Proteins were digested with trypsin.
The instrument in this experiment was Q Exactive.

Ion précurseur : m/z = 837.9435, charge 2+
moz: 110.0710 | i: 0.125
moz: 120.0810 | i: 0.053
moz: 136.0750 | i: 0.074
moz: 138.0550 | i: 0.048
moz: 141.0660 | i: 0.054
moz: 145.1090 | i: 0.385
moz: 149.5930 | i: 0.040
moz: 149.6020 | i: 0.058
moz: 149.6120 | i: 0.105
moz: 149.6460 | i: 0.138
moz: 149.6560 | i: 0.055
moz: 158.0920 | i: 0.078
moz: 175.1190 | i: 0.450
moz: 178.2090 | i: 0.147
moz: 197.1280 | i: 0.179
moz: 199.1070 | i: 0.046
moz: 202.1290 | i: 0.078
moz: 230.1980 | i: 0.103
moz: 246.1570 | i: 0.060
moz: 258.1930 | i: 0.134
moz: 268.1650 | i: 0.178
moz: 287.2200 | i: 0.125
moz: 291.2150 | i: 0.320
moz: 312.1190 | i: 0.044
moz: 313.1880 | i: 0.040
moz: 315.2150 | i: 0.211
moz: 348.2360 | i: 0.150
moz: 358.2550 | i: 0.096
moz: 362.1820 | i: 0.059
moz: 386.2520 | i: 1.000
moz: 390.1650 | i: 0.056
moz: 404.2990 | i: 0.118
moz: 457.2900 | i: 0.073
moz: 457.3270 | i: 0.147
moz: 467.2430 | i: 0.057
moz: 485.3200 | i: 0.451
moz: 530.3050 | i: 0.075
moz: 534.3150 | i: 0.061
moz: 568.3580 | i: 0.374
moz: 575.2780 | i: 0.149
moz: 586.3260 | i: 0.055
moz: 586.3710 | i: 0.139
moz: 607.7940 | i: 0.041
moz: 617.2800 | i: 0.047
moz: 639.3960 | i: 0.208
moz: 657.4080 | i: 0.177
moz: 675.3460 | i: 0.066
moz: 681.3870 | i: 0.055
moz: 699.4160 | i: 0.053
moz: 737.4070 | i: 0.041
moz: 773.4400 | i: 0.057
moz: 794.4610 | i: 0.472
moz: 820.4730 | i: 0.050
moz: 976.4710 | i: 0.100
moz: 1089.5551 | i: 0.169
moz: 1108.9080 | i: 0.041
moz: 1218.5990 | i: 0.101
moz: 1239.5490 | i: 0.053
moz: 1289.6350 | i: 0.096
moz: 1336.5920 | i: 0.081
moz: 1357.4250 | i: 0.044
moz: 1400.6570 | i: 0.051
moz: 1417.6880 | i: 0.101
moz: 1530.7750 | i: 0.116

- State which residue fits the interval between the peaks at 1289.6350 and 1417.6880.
  Measured gap 128.0530 versus residue mass 128.0586: a match to glutamine (Q).

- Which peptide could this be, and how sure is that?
  [+144.1021]-LQAELETSEQVQR
Est. probability: 99%

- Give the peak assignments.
  b2 at 386.2520 | y1 at 175.1190 | whole tag at 145.1090 | y9 at 1089.5551 | b1 at 258.1930 | a1 at 230.1980 | y10 at 1218.5990 | y12 at 1417.6880 | y8 at 976.4710 | a2 at 358.2550 | y11 at 1289.6350 | y1-NH3 at 158.0920 | y4 at 530.3050 | b3 at 457.2900 | b4 at 586.3260 | b5 at 699.4160 | y12-NH3 at 1400.6570

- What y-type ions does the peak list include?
  y1, y4, y8, y9, y10, y11 and y12.

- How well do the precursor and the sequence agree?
  Theoretical m/z 837.9426; mass error +1.1 ppm.

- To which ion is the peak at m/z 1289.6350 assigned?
  m/z 1289.6350 represents y11, namely the last 11 residues (AELETSEQVQR), charge 1+.

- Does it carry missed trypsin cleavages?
  No missed cleavages.